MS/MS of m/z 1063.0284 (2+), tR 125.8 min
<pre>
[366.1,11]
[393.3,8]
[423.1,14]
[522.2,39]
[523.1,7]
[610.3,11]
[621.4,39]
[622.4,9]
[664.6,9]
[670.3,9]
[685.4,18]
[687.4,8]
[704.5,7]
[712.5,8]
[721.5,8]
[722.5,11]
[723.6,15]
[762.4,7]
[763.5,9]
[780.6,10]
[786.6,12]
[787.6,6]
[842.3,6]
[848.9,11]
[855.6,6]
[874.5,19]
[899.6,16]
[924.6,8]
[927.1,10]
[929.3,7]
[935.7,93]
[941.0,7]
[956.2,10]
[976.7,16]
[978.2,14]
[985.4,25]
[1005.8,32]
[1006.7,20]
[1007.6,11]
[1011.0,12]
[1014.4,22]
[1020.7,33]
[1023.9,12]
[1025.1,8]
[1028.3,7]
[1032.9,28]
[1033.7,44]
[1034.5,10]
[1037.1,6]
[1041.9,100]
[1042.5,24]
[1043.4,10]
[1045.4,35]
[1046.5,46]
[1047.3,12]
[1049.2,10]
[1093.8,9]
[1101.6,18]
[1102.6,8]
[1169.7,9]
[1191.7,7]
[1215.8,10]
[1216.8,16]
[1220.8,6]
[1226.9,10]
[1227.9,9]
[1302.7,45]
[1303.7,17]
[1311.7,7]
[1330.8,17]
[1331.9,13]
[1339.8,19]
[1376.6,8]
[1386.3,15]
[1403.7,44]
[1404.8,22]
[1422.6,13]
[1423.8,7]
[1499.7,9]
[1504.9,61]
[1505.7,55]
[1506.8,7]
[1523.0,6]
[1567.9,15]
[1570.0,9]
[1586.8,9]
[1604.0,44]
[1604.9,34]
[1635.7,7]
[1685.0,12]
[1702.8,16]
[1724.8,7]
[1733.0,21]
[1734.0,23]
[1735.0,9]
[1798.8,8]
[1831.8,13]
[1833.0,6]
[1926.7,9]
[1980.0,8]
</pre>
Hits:
1) (carb)-LVHEVTTSNSDLTYVEFK, 0.80
2) something unlisted, 0.20
Precursor neutral mass: 2124.042 Da
Annotation: b3 at 393.3, y3 at 423.1, y4 or b4 at 522.2, b5 at 621.4, b5 iso1 at 622.4, y5 at 685.4, b6-H2O at 704.5, b6 at 722.5, y6 at 786.6, y6 iso1 at 787.6, y7 at 899.6, y16++ at 935.7, y17++ at 985.4, y8 at 1014.4, y9 at 1101.6, y9 iso1 at 1102.6, y10 at 1215.8, y11 at 1302.7, y11 iso1 at 1303.7, a12 at 1311.7, b12 at 1339.8, y12 at 1403.7, y12 iso1 at 1404.8, b13-H2O at 1422.6, y13 at 1504.9, y13 iso1 at 1505.7, b14-NH3 or y14-NH3 at 1586.8, y14 at 1604.0, y14 iso1 at 1604.9, b15-H2O at 1685.0, b15 at 1702.8, y15 at 1733.0, y15 iso1 at 1734.0, b16 at 1831.8

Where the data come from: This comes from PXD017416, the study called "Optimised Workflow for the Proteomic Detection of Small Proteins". Material from Bacillus subtilis subsp. subtilis str. 168 was analysed. Recorded for this sample: strain: 168 trp+; material: cells; extract: Lys-C digest; method: LTQ Orbitrap Elite, CID. Peptide fragmentation: CID. MS2 resolution: low (0.5 m/z tolerance).